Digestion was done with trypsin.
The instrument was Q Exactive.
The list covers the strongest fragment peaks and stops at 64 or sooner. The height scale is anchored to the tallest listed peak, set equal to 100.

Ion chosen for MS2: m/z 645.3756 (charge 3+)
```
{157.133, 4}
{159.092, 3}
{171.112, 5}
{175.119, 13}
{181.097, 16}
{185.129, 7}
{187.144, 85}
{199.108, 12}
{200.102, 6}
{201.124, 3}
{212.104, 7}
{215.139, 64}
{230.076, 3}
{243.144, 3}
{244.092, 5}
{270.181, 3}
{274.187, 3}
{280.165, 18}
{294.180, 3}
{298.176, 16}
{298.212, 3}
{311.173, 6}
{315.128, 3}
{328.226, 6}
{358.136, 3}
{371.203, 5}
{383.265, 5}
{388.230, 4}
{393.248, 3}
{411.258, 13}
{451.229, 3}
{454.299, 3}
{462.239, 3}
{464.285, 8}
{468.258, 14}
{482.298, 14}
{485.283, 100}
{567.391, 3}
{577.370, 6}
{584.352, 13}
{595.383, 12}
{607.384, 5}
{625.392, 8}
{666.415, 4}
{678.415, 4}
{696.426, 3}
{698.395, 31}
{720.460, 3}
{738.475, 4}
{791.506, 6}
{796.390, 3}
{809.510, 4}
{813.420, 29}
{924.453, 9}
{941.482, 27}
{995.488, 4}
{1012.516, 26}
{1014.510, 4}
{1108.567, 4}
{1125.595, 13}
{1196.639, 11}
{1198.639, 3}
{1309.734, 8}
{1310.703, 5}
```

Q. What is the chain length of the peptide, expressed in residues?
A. It has 18 residues.

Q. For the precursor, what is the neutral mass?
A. 1933.105 Da [(m/z − 1.00728) × 3].

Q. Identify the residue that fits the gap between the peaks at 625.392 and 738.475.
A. They sit 113.083 apart, and that matches leucine or isoleucine (L/I) (residue mass 113.084).

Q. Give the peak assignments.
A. 175.119 is y1+ +R, 274.187 is y2+ +V, 388.230 is y3+ +N, 485.283 is y4+ +P, 243.144 is y4++, 584.352 is y5+ +V, 698.395 is y6+ +N, 813.420 is y7+ +D, 941.482 is y8+ +Q, 1012.516 is y9+ +A, 1125.595 is y10+ +L, 1196.639 is y11+ +A, 215.139 is b2+ +TL, 328.226 is b3+ +L, 625.392 is b6+ +PTV, 738.475 is b7+ +L, 809.510 is b8+ +A, 371.203 is y3-NH3+, 468.258 is y4-NH3+, 796.390 is y7-NH3+, 924.453 is y8-NH3+, 462.239 is y8-H2O++, 995.488 is y9-NH3+, 1108.567 is y10-NH3+, 607.384 is b6-H2O+, 720.460 is b7-H2O+, 791.506 is b8-H2O+, 187.144 is a2+, 157.133 is LA-CO internal, 171.112 is PT-CO internal, 181.097 is PT-H2O internal, 185.129 is LA internal, 199.108 is PT internal, 200.102 is AQ internal, 201.124 is TV internal, 212.104 is PN internal, 230.076 is DN internal, 244.092 is QD internal, 280.165 is PTV-H2O internal, 298.176 is PTV internal, 298.212 is LAL internal, 311.173 is NVP internal, 315.128 is AQD internal, 358.136 is QDN internal, 411.258 is LPTV internal, 482.298 is PTVLA internal, 595.383 is PTVLAL internal

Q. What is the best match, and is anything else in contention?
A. TLLPTVLALAQDNVPNVR - 99%

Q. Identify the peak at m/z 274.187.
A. At m/z 274.187: y2+, corresponding to the last 2 residues (VR), charge 1+.

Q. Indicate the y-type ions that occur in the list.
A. y1, y2, y3, y4, y5, y6, y7, y8, y9, y10 and y11.

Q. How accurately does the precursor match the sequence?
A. Against the calculated m/z of 645.3738, the error is +2.7 ppm.